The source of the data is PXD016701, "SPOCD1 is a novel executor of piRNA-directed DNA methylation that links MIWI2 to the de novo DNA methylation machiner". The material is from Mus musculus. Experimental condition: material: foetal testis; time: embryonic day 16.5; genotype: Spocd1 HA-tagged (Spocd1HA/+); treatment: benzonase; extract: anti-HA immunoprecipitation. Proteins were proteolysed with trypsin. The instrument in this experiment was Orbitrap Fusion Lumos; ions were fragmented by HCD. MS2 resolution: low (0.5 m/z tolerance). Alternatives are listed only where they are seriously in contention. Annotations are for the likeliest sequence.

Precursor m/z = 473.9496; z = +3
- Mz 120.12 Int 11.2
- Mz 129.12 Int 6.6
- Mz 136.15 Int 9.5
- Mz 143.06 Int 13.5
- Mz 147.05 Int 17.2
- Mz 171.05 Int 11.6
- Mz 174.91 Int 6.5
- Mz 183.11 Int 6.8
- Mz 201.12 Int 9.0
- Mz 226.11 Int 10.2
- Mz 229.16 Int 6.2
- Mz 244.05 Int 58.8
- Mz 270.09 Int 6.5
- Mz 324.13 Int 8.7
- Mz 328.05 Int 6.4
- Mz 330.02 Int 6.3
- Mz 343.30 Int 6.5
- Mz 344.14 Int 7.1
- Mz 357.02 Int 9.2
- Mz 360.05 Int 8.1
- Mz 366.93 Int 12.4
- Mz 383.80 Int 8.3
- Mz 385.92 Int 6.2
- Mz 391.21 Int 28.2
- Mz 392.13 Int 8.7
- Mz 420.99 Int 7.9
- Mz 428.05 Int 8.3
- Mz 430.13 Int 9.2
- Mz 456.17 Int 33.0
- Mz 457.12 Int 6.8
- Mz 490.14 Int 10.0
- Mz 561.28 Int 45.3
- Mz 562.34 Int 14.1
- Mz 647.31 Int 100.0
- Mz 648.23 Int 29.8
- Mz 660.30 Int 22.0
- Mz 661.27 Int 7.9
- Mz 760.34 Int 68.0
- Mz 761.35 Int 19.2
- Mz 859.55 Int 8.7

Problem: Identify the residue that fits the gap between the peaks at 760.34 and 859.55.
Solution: It works out to 99.21, which fits valine (V) (residue mass 99.07).

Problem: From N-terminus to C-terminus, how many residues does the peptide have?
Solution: Number of residues: 12.

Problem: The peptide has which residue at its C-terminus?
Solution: Lysine, symbol K.

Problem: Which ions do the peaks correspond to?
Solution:
147.05: y1 +K
244.05: y2 +P
391.21: y3 +F
490.14: y4 +V
561.28: y5 +A
660.30: y6 +V
647.31: b5
324.13: b5^2
760.34: b6 +I
859.55: b7 +V
430.13: b7^2
226.11: y2-18
120.12: immonium F
136.15: immonium Y
392.13: y3 isotope
562.34: y5 isotope
648.23: b5 isotope
661.27: y6 isotope
761.35: b6 isotope

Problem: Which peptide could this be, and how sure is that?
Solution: VRLYDIVAVFPK (confidence 99%)

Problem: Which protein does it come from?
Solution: Ribonuclease P protein subunit p30 (Rpp30, O88796), residues 97 to 108.

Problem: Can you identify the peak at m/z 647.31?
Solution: At m/z 647.31 the ion is b5, which denotes the first 5 residues (VRLYD), charge 1+.

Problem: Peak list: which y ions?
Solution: y1, y2, y3, y4, y5 and y6.

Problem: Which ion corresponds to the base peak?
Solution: The m/z 647.31 peak is b5, meaning the first 5 residues (VRLYD), charge 1+.